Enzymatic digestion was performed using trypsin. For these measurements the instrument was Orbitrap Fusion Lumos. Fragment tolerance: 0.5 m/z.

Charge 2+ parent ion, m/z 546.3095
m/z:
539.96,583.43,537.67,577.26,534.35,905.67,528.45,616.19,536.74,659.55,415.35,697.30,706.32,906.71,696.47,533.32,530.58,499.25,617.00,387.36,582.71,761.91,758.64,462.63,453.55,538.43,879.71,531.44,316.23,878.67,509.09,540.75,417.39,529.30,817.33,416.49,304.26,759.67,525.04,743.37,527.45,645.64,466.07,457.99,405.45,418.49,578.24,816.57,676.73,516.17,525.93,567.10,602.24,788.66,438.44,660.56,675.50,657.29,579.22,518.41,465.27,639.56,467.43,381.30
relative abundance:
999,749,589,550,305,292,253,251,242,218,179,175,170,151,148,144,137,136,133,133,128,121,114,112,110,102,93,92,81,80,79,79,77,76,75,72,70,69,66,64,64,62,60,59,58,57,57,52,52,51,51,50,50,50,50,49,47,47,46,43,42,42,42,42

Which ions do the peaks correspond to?
y2 (304.26) | b3-H2O (316.23) | b4-H2O (415.35) | y3 (417.39) | y7^2+ (453.55) | y4 (530.58) | precursor-H2O^2+ (537.67) | y5 (659.55) | y5 13C (660.56) | b6 (675.50) | y6 (758.64) | y6 13C (759.67) | b7 (788.66) | y7 (905.67) | y7 13C (906.71)

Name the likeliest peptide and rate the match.
- VSFVELLER, probability 0.99

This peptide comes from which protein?
Uncharacterized protein (SELMODRAFT_96262, D8RLA6), residues 177 to 185; number of other genes with the same peptide: 1.